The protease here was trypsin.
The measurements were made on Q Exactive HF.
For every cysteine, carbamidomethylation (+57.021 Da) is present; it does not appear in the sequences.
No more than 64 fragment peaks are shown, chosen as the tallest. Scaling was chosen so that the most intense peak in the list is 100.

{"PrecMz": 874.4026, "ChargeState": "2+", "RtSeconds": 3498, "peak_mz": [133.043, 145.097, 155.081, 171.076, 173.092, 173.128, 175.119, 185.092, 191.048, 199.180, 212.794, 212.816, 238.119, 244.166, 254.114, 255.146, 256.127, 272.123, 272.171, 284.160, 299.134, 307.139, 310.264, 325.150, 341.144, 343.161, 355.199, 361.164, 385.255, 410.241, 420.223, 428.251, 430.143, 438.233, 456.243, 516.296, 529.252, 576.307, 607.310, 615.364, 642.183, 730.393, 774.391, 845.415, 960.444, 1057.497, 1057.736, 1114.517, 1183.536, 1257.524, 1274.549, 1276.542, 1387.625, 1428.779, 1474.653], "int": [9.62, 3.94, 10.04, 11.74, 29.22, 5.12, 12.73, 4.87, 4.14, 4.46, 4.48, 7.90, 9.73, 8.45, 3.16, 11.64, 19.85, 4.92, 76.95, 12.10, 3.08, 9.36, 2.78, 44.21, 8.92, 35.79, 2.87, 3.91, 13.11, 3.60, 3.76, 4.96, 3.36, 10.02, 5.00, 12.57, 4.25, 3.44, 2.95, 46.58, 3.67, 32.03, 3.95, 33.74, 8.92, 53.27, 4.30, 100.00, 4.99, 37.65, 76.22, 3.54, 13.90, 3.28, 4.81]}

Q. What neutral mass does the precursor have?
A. The neutral mass is 1746.791 Da, from (m/z − 1.00728) × 2.

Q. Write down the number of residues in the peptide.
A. A total of 16 residues.

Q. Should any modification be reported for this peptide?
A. No modifications to list.

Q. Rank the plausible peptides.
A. ATTSICGPDDDVMIPR
Confidence: high

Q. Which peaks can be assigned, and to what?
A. imm(C(cam)) (133.043), a(2) (145.097), b(2)-H2O (155.081), b(2) (173.092), y(1) (175.119), y(2)-NH3 (255.146), b(3)-H2O (256.127), y(2) (272.171), b(4)-H2O (343.161), y(3) (385.255), b(5)-H2O (456.243), y(4) (516.296), y(9) 2+ (529.252), y(5) (615.364), y(6) (730.393), y(7) (845.415), y(8) (960.444), y(9) (1057.497), y(10) (1114.517), y(11)-NH3 (1257.524), y(11) (1274.549), y(12) (1387.625), y(13) (1474.653)

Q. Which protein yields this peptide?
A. Ureidoglycolate lyase (HYPDE_37693, N0BGE7, Hyphomicrobium denitrificans), residues 101 to 116.

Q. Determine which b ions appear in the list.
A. b2.